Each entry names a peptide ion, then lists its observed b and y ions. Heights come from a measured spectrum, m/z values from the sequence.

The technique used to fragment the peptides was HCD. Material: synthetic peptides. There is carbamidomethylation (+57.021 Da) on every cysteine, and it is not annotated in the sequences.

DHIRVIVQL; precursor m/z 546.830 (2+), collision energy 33
132.102 <190> <y_1>
253.093 <500> <b_2>
260.160 <130> <y_2>
261.643 <110> <b_4++>
311.177 <390> <b_5++>
359.229 <40> <y_3>
366.177 <70> <b_3>
367.719 <579> <b_6++>
417.253 <340> <b_7++>
481.283 <140> <b_8++>
489.316 <20> <y_8++>
522.278 <160> <b_4>
621.347 <430> <b_5>
727.482 <150> <y_6>
734.431 <799> <b_6>
833.499 <999> <b_7>
840.567 <260> <y_7>
961.558 <210> <b_8>

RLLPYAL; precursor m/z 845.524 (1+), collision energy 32
270.192 <150> <b_2>
366.202 <170> <y_3>
383.277 <649> <b_3>
463.255 <999> <y_4>
643.393 <180> <b_5>
714.430 <450> <b_6>

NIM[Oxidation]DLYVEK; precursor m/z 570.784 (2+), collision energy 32
147.113 <210> <y_1>
228.134 <300> <b_2>
276.155 <250> <y_2>
375.170 <100> <b_3>
375.224 <290> <y_3>
457.220 <50> <y_7++>
490.197 <80> <b_4>
513.762 <150> <y_8++>
538.287 <330> <y_4>
603.281 <50> <b_5>
651.371 <270> <y_5>
766.398 <579> <y_6>
913.434 <999> <y_7>
1026.518 <20> <y_8>

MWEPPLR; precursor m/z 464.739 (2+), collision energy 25
175.119 <20> <y_1>
241.658 <50> <y_4++>
318.127 <420> <b_2>
385.256 <40> <y_3>
399.219 <50> <y_6++>
447.170 <120> <b_3>
482.309 <999> <y_4>
611.351 <729> <y_5>
797.430 <270> <y_6>

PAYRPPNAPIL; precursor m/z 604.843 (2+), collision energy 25
132.102 <30> <y_1>
169.097 <160> <b_2>
245.186 <30> <y_2>
332.160 <30> <b_3>
342.239 <490> <y_3>
398.709 <20> <b_7++>
413.276 <80> <y_4>
434.227 <450> <b_8++>
482.754 <819> <b_9++>
488.262 <320> <b_4>
539.296 <999> <b_10++>
585.314 <20> <b_5>
721.424 <270> <y_7>
796.410 <140> <b_7>
867.447 <939> <b_8>
877.525 <80> <y_8>
1040.589 <270> <y_9>
1077.584 <90> <b_10>
1111.626 <120> <y_10>

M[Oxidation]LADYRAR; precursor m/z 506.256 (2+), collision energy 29
175.119 <180> <y_1>
246.156 <30> <y_2>
261.127 <150> <b_2>
283.164 <999> <y_4++>
332.164 <100> <b_3>
340.677 <60> <y_5++>
376.196 <90> <y_6++>
432.738 <100> <y_7++>
447.191 <100> <b_4>
565.320 <240> <y_4>
680.347 <70> <y_5>
751.385 <150> <y_6>
766.355 <40> <b_6>
837.392 <60> <b_7>

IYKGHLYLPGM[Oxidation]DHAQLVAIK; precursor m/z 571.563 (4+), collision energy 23
277.155 <20> <b_2>
356.711 <10> <b_6++>
432.564 <20> <y_12+++>
438.242 <40> <b_7++>
494.784 <70> <b_8++>
571.305 <190> <y_10++>
571.821 <999> <b_10++>
599.330 <20> <b_5>
648.342 <170> <y_12++>
669.700 <70> <y_18+++>
704.884 <30> <y_13++>
712.414 <20> <b_6>
724.054 <50> <y_19+++>
786.416 <20> <y_14++>
875.477 <10> <b_7>

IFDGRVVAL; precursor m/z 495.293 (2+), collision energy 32
132.102 <170> <y_1>
203.139 <100> <y_2>
261.160 <70> <b_2>
589.309 <40> <b_5>
614.398 <360> <y_6>
688.378 <80> <b_6>
729.425 <999> <y_7>
787.446 <120> <b_7>
858.483 <80> <b_8>
876.494 <739> <y_8>

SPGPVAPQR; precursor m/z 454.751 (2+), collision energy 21
175.119 <30> <y_1>
185.092 <250> <b_2>
242.114 <160> <b_3>
334.198 <400> <y_6++>
339.166 <10> <b_4>
362.709 <999> <y_7++>
400.230 <410> <y_3>
411.235 <649> <y_8++>
438.235 <60> <b_5>
471.267 <410> <y_4>
509.272 <80> <b_6>
570.336 <180> <y_5>
667.389 <270> <y_6>
724.410 <609> <y_7>
734.383 <20> <b_8>

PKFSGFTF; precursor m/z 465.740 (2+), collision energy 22
166.086 <999> <y_1>
226.155 <180> <b_2>
267.134 <669> <y_2>
332.676 <30> <b_6++>
373.223 <60> <b_3>
383.200 <430> <b_7++>
414.202 <20> <y_3>
460.255 <70> <b_4>
471.224 <20> <y_4>
517.277 <60> <b_5>
558.256 <20> <y_5>
664.345 <589> <b_6>
705.324 <80> <y_6>
765.393 <759> <b_7>
833.419 <90> <y_7>

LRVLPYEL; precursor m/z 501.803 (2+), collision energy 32
132.102 <529> <y_1>
241.676 <60> <b_4++>
261.145 <30> <y_2>
270.192 <80> <b_2>
290.202 <350> <b_5++>
369.261 <100> <b_3>
371.734 <10> <b_6++>
424.208 <20> <y_3>
436.255 <30> <b_7++>
482.345 <999> <b_4>
521.261 <70> <y_4>
579.398 <50> <b_5>
742.461 <739> <b_6>
871.504 <509> <b_7>

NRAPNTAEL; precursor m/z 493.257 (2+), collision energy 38
132.102 <999> <y_1>
261.145 <65> <y_2>
271.151 <377> <b_2>
327.670 <295> <b_6++>
332.182 <65> <y_3>
342.188 <475> <b_3>
363.188 <49> <b_7++>
436.235 <65> <y_8++>
553.284 <966> <b_5>
654.332 <999> <b_6>
725.369 <737> <b_7>
854.411 <508> <b_8>